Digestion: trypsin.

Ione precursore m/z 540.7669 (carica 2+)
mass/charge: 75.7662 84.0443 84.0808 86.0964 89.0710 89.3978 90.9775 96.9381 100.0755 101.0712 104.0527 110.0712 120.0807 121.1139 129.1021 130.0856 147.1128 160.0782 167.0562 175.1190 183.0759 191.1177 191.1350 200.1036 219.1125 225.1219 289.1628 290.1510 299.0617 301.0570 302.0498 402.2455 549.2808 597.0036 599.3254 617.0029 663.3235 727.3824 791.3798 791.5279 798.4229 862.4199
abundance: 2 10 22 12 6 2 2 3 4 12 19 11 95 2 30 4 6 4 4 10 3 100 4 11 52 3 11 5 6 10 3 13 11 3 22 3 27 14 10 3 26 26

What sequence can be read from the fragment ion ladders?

The neutral mass of the precursor (m/z 540.7669, 2+) is 1079.519 Da.

y ladder, starting at 19.018 for water plus a proton, read from the C-terminus:
y1 175.1190: +156.1012 = R
y2 289.1628: +114.0438 = N
y3 402.2455: +113.0827 = L/I
y4 549.2808: +147.0353 = M(+15.99)
y5 663.3235: +114.0427 = N
y6 791.3798: +128.0563 = Q
y7 862.4199: +71.0401 = A
What is left from the last y ion to MH+: 218.11 = a mass that would fit A + F

b-ion series, N-terminus onward, starting at 1.007 (a proton):
b2 219.1125: +218.1052 = a mass that would fit A + F
b3 290.1510: +71.0385 = A

Putting the steps together: [gap 218.1052]AQNM(+15.99)LNR. This is not a full sequence. Each L may be isoleucine.

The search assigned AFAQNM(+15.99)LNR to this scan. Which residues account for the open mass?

AF accounts for the 218.1052 gap (calc. 218.106).
Whole peptide: calculated 1079.518 Da, measured 1079.519.

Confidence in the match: 0.99
Identified fragments: y1 175.1190, y2 289.1628, y3 402.2455, y4 549.2808, y5 663.3235, y6 791.3798, y7 862.4199, b2 219.1125, b3 290.1510, y5-CH4SO 599.3254, y6-CH4SO 727.3824, y7-CH4SO 798.4229, a2 191.1177, int. AQ 200.1036, imm(Q-NH3) 84.0443, imm(L/I) 86.0964, imm(Q) 101.0712, imm(M) 104.0527, imm(F) 120.0807